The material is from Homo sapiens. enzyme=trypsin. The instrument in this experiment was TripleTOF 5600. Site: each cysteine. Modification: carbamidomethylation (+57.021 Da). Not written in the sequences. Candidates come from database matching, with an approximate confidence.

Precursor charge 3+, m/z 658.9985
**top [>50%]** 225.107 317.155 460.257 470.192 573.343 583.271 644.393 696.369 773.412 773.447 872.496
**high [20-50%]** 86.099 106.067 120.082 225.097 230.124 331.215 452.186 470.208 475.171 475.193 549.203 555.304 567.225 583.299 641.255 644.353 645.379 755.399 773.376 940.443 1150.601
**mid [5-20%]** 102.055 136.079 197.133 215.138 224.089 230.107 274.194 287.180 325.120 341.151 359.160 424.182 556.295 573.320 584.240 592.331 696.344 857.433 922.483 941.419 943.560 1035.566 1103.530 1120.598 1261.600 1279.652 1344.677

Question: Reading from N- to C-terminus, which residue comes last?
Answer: Arginine, i.e. R.

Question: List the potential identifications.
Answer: [Gln->pyro-Glu]-QETQLLEDYVEAIEGVR (confident)

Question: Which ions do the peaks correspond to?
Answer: 86.099 imm L/I; 136.079 imm Y; 274.194 y2; 287.180 y5++; 331.215 y3; 341.151 int. ETQ-H2O; 359.160 int. ETQ; 452.186 b4-H2O; 460.257 y4; 470.192 b4; 573.343 y5; 583.271 b5; 644.393 y6; 696.344 b6; 755.399 y7-H2O; 773.412 y7; 872.496 y8; 940.443 b8; 1035.566 y9; 1150.601 y10; 1261.600 y11-H2O; 1279.652 y11

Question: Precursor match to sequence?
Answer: Error in ppm: +7.8 (calculated m/z 658.9933).

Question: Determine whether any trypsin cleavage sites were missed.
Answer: No missed sites.